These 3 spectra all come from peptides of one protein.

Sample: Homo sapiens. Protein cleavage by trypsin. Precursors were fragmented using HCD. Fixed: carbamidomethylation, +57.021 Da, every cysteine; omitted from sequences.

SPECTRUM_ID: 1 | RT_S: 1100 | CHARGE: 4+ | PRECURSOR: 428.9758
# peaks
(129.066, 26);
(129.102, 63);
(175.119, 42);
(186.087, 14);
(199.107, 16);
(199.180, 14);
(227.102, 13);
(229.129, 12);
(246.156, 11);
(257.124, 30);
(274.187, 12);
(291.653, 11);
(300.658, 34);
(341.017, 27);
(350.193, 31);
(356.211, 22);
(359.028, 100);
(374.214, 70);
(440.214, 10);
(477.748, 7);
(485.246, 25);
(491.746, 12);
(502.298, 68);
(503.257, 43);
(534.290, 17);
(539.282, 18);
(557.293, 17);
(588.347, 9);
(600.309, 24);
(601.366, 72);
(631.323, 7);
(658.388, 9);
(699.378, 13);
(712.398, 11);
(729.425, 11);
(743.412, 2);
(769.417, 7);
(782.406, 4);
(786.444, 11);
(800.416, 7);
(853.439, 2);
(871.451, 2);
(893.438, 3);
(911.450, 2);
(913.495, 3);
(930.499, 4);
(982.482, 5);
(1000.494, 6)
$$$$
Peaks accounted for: y1 = 175.12, y2-NH3 = 229.13, y2 = 246.16, y6-H2O 2+ = 291.65, y6 2+ = 300.66, y4 = 374.21, b4-H2O = 440.21, y5-H2O = 485.25, b9-H2O 2+ = 491.75, y5 = 503.26, b5-H2O = 539.28, b5 = 557.29, y6 = 600.31, b7-H2O = 782.41, b7 = 800.42, b8-H2O = 853.44, b8 = 871.45, b9-H2O = 982.48, b9 = 1000.49
Peptide call: EAKEVKDAEIPEGAAR
Estimated confidence: 0.99

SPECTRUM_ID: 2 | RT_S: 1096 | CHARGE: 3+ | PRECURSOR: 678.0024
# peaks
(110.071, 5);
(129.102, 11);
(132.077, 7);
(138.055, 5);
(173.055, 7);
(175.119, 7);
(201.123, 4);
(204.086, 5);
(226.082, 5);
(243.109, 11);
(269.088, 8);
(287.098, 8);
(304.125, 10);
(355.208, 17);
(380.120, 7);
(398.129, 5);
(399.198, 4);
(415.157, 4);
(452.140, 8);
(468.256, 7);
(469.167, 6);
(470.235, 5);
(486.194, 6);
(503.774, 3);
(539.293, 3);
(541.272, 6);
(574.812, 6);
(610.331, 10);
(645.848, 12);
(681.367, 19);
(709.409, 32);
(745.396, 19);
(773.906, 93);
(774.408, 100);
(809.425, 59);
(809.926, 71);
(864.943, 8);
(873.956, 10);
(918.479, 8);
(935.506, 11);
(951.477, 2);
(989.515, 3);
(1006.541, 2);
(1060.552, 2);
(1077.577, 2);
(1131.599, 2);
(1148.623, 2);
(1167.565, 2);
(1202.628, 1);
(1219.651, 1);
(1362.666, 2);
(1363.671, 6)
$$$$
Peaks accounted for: b2 = 173.06, y1 = 175.12, internal NQ = 243.11, b3-H2O = 269.09, b3 = 287.10, y6 2+ = 355.21, b4-NH3 = 398.13, b4 = 415.16, y8 2+ = 468.26, b5-NH3 = 469.17, b5 = 486.19, y9 2+ = 503.77, y10 2+ = 539.29, y11 2+ = 574.81, y12 2+ = 610.33, y13 2+ = 645.85, y14 2+ = 681.37, y6 = 709.41, y16 2+ = 745.40, y17 2+ = 773.91, y17 2+ 13C = 774.41, y18 2+ = 809.43, y18 2+ 13C = 809.93, y19-NH3 2+ = 864.94, y8-NH3 = 918.48, y8 = 935.51, y9-NH3 = 989.52, y9 = 1006.54, y10-NH3 = 1060.55, y10 = 1077.58, y11-NH3 = 1131.60, y11 = 1148.62, y12-NH3 = 1202.63, y12 = 1219.65
Peptide call: GDNQAGGAAAAAAAPEPPPRSR
Estimated confidence: 0.99

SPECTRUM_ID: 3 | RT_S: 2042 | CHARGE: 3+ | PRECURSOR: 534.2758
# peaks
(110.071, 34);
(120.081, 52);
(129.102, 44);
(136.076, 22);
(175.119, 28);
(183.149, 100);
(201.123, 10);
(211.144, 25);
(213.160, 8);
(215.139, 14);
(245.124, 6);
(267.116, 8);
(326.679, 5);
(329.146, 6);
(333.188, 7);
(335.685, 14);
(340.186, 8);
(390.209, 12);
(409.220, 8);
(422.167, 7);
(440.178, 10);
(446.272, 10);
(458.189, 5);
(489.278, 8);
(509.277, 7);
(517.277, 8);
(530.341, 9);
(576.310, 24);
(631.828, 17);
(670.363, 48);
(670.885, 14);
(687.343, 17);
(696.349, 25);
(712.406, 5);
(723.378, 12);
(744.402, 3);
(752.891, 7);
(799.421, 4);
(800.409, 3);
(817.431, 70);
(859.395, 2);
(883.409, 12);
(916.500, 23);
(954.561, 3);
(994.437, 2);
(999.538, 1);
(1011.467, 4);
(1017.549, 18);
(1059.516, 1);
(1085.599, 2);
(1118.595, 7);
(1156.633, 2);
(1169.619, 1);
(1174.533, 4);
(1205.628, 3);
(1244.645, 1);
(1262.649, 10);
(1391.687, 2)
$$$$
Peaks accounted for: imm. F = 120.08, imm. Y = 136.08, y1 = 175.12, b2 = 213.16, y3 = 390.21, y4 = 489.28, y5 = 576.31, y6 = 723.38, y7 = 883.41, y8-NH3 = 994.44, y8 = 1011.47, y9 = 1174.53
Peptide call: VITLYQCFSVSQR
Estimated confidence: 0.99

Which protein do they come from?
Insulin receptor substrate 4 (IRS4, O14654).

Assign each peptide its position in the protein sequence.
VITLYQCFSVSQR (147-159), EAKEVKDAEIPEGAAR (669-684), GDNQAGGAAAAAAAPEPPPRSR (1199-1220).

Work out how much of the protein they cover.
51 of 1257 residues, which is 4%.